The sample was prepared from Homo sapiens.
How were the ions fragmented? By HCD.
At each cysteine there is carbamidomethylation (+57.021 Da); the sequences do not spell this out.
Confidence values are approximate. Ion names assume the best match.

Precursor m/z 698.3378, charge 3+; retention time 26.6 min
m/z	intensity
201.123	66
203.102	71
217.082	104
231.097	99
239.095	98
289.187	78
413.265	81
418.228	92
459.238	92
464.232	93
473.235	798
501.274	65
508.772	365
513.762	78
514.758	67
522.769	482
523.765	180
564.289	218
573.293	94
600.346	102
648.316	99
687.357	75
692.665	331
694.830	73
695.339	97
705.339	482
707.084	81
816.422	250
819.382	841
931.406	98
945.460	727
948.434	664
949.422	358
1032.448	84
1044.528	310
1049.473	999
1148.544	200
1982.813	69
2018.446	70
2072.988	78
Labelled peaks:
- y2-NH3, 201.123
- int. TE-CO, 203.102
- int. SE, 217.082
- int. TE, 231.097
- y3, 289.187
- y4, 418.228
- b8-H2O²⁺, 464.232
- b8²⁺, 473.235
- b4, 501.274
- b9-H2O²⁺, 513.762
- b9²⁺, 522.769
- b10-H2O²⁺, 564.289
- b10²⁺, 573.293
- b5, 600.346
- y6, 648.316
- p-NH3³⁺, 692.665
- b12²⁺, 694.830
- y7, 705.339
- b7, 816.422
- y8, 819.382
- y9-NH3, 931.406
- b8, 945.460
- y9, 948.434
- y10-NH3, 1032.448
- b9, 1044.528
- y10, 1049.473
- y11, 1148.544
Best match: KRSEVSEEVTENGTEEAAK (very high, 99%)
Modified residues: none; Elemental formula: C84H141N25O37; Calculated mass: 2091.9920 Da; Precursor error: -0.2 ppm; Protein match: DNA-directed RNA polymerase I subunit RPA43 (POLR1F, Q3B726); Position in protein: 206-224; Taxon: Homo sapiens; Observed mass: 2091.992 Da; Order taken from the database: K1-E4, S6-E7, T14-E15, A17-K19